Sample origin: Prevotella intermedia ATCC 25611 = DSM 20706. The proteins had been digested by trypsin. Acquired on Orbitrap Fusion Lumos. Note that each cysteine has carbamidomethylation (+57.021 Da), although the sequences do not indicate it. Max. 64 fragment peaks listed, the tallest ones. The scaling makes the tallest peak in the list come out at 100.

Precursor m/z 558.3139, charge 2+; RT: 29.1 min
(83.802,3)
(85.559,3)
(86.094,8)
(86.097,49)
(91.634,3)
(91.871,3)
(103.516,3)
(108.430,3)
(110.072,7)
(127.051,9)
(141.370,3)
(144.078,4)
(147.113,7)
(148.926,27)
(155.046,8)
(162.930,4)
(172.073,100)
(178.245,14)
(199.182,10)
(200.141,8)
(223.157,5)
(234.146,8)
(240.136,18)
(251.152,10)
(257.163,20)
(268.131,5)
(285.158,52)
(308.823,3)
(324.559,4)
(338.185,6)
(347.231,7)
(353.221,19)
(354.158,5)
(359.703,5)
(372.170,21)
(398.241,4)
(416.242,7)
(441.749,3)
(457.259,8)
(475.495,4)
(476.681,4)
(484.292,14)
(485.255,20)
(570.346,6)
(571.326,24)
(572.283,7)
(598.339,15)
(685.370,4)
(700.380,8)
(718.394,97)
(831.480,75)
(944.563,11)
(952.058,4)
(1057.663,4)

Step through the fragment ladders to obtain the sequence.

The uncharged mass of the precursor at m/z 558.3139 (2+) is 1114.613 Da.

Series: y; read from: C-terminus; start: water plus a proton (19.018):
y1 147.113: +128.095 = K
y2 234.146: +87.033 = S
y3 347.231: +113.085 = L/I
y4 484.292: +137.061 = H
y5 571.326: +87.034 = S
y6 718.394: +147.068 = F
y7 831.480: +113.086 = L/I
y8 944.563: +113.083 = L/I
Delta (MH+ - last y): 171.06 = a gap that could be G + N

b ions, from the N-terminus, starting at a proton (1.007):
b2 172.073: +171.066 = a gap that could be G + N
b3 285.158: +113.085 = L/I
b4 398.241: +113.083 = L/I

Together the steps give {171.066}LLFSHLSK, with each open stretch written as its mass. Mass does not tell L from I, so L stands for either.

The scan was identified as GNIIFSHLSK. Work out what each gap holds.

The gap of 171.066 is GN, calculated 171.064.
Calculated mass 1114.613 Da; observed 1114.613 Da.

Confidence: 0.99
Peak annotations:
147.113	y1+ +K
234.146	y2+ +S
347.231	y3+ +L
484.292	y4+ +H
571.326	y5+ +S
718.394	y6+ +F
359.703	y6++
831.480	y7+ +I
416.242	y7++
944.563	y8+ +I
172.073	b2+ +GN
285.158	b3+ +I
398.241	b4+ +I
441.749	b8++
700.380	y6-H2O+
155.046	b2-NH3+
268.131	b3-NH3+
144.078	a2+
257.163	a3+
223.157	int(HL-CO)
251.152	int(HL)
338.185	int(SHL)
354.158	int(FSH-H2O)
372.170	int(FSH)
485.255	int(IFSH)
86.097	immonium L/I
110.072	immonium H